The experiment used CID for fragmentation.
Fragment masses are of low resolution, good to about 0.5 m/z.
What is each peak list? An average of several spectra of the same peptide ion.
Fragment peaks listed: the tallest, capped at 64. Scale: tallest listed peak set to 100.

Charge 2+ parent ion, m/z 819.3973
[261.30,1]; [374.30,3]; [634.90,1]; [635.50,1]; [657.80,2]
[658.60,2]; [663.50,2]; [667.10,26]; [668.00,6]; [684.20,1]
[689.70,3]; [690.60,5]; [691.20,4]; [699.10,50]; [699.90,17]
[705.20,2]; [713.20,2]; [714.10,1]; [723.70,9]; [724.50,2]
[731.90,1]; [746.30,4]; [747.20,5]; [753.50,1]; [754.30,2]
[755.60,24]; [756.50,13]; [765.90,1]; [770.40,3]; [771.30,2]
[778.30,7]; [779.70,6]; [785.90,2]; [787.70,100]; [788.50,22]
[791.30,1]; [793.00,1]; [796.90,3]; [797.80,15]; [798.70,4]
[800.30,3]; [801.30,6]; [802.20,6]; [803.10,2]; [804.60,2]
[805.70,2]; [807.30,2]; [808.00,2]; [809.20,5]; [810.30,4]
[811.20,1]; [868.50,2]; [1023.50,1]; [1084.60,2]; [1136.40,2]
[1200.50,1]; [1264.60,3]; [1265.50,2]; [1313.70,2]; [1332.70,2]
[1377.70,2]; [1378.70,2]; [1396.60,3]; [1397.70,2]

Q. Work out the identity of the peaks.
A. 374.30 y3, 699.10 y12++, 755.60 y13++, 770.40 b7, 771.30 b7 13C, 1084.60 y9, 1264.60 b11, 1265.50 b11 13C, 1377.70 b12, 1396.60 y12, 1397.70 y12 13C

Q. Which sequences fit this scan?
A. KLPSQSEM[Oxidation]M[Oxidation]AEINK
Estimated confidence: 0.99